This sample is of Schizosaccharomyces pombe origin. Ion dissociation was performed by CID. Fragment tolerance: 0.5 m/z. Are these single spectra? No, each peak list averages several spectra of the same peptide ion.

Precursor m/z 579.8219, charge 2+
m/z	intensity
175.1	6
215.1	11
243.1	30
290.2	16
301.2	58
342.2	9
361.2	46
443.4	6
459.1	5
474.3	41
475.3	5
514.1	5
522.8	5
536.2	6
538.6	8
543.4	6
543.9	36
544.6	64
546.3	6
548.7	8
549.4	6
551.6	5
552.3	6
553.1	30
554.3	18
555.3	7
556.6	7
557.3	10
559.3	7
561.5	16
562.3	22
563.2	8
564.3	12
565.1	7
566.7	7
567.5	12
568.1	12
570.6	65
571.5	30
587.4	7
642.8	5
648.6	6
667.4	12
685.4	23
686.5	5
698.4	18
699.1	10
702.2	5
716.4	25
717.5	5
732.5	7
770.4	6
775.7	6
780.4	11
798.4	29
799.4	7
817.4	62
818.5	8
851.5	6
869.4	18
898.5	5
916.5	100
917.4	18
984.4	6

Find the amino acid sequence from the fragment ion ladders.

The uncharged mass of the precursor at m/z 579.8219 (2+) is 1157.629 Da.

y ions, from the C-terminus, starting at water plus a proton (19.018):
y1 175.1: +156.1 = R
y2 290.2: +115.1 = D
y3 361.2: +71.0 = A
y4 474.3: +113.1 = L/I
y5 587.4: +113.1 = L/I
y6 716.4: +129.0 = E
y7 817.4: +101.0 = T
y8 916.5: +99.1 = V
From: last y ion; to: whole peptide (MH+); difference: 242.1 = a gap (could be E + L/I, or K/Q + N, in either order)

In the b series, reading runs from the N-terminus and begins at a proton (1.007):
b2 243.1: +242.1 = a gap (could be E + L/I, or K/Q + N, in either order)
b3 342.2: +99.1 = V
b ion 685.4: +343.2 = a gap (residues unknown)
b ion 798.4: +113.0 = L/I
b ion 869.4: +71.0 = A
b ion 984.4: +115.0 = D
Last b -> MH+ - H2O (whole peptide): 156.2 = R

The steps fix <242.1>VTELLADR, where a mass stands for residues that they leave open. I and L are not distinguished.

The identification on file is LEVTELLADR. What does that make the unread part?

Gap 242.1 -> LE (242.127)
Whole peptide: calculated 1157.629 Da, measured 1157.629.

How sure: 99%
Matched peaks:
175.1,y1
215.1,a2
243.1,b2
290.2,y2
342.2,b3
361.2,y3
474.3,y4
475.3,y4 iso1
570.6,parent-H2O^2
587.4,y5
667.4,b6-H2O
685.4,b6
686.5,b6 iso1
698.4,y6-H2O
716.4,y6
717.5,y6 iso1
780.4,b7-H2O
798.4,b7
817.4,y7
818.5,y7 iso1
851.5,b8-H2O
869.4,b8
898.5,y8-H2O
916.5,y8
917.4,y8 iso1
984.4,b9